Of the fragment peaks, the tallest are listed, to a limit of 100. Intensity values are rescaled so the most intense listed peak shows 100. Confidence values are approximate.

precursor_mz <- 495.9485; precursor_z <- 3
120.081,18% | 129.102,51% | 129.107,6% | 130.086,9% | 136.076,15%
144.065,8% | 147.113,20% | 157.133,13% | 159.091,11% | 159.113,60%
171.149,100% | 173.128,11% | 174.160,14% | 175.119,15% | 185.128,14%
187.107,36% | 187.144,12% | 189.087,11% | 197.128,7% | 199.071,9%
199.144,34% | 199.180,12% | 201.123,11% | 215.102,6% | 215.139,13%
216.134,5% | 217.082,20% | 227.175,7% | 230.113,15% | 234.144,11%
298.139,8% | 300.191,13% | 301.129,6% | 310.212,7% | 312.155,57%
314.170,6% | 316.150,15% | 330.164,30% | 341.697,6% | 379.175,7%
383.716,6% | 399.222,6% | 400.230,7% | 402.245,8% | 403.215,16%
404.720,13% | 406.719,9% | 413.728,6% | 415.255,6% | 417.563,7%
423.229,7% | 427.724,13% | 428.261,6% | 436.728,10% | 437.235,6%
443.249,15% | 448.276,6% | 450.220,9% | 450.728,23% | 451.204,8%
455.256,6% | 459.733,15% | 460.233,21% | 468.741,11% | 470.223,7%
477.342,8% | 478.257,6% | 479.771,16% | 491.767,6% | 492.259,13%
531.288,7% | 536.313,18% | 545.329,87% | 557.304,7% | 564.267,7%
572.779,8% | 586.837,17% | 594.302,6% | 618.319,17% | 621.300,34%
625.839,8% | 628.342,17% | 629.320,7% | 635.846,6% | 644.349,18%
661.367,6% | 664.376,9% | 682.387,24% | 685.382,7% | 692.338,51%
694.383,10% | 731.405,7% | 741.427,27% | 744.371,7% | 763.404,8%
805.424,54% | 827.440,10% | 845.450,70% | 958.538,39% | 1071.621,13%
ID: VVDTLIYHPTLSK, probability 99%
Modified residues: none; Formula: C69H112N16O20; Calculated mass: 1484.8239 Da; Intensity explained: 44%; Cleavages seen: 10 of 12; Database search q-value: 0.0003; Taxon: Candida albicans
Assigned peaks: {"147.113": "y1", "234.144": "y2", "448.276": "y4", "545.329": "y5", "682.387": "y6", "341.697": "y6^2", "845.450": "y7", "423.229": "y7^2", "958.538": "y8", "479.771": "y8^2", "1071.621": "y9", "536.313": "y9^2", "586.837": "y10^2", "644.349": "y11^2", "199.144": "b2", "314.170": "b3", "129.102": "y1-18", "130.086": "y1-17", "216.134": "y2-18", "664.376": "y6-18", "827.440": "y7-18", "171.149": "a2", "298.139": "internal VDT-18", "312.155": "internal DTL-18", "316.150": "internal VDT", "330.164": "internal DTL", "399.222": "internal PTLS", "443.249": "internal DTLI", "136.076": "immonium Y"}
Another precursor seems to contribute: HGDSLKEIKIEISELNR (4+, m/z 496.02): y1 175.119, y3 402.245, y4 531.288, y5 618.319, y6 731.405

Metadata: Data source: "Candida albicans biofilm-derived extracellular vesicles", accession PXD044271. Species of origin: Candida albicans. The sample: strain: SC5314; material: biofilm-derived extracellular vesicles; medium: RPMI 1640 with HEPES; time: 48 h biofilm growth. Protease used: trypsin. Spectra were acquired on Q Exactive HF.